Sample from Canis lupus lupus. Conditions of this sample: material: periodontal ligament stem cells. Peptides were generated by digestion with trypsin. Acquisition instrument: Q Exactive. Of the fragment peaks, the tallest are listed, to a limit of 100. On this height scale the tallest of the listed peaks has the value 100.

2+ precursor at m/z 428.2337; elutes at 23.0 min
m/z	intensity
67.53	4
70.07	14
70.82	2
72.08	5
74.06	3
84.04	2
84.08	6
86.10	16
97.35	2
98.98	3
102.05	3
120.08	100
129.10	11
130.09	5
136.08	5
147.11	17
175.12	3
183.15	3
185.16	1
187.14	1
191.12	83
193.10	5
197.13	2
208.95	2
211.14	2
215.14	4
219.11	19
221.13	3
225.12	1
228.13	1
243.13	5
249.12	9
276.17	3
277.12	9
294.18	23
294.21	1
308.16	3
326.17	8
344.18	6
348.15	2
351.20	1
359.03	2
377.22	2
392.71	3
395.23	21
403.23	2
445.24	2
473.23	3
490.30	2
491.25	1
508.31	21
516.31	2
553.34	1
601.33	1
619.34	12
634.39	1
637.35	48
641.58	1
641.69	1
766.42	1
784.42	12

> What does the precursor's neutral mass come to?
That works out to 854.453 Da: (m/z − 1.00728) × 2.

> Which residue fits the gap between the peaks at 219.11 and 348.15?
The gap amounts to 129.04; the matching residue is glutamate (E) at residue mass 129.04.

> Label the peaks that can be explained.
74.06 = T immonium, 84.04 = E-H2O immonium, 84.08 = K-NH3 immonium, 86.10 = L/I immonium, 102.05 = E immonium, 120.08 = F immonium, 129.10 = y1-H2O, 130.09 = y1-NH3, 147.11 = y1, 187.14 = internal LT-CO, 191.12 = a2, 197.13 = internal LT-H2O, 215.14 = internal LT, 219.11 = b2, 221.13 = internal TF-CO, 225.12 = internal EL-H2O, 243.13 = internal EL, 249.12 = internal TF, 276.17 = y2-H2O, 277.12 = internal FE, 294.18 = y2, 326.17 = internal ELT-H2O, 344.18 = internal ELT, 348.15 = b3, 377.22 = y3-H2O, 392.71 = y6(2+), 395.23 = y3, 490.30 = y4-H2O, 491.25 = internal FELT, 508.31 = y4, 619.34 = y5-H2O, 637.35 = y5, 766.42 = y6-H2O, 784.42 = y6

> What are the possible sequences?
AFELTFK, probability 99%

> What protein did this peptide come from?
Dolichyl-diphosphooligosaccharide--protein glycosyltransferase 48 kDa subunit (DDOST, Q05052), residues 60 to 66 (other genes whose proteins hold it: 4).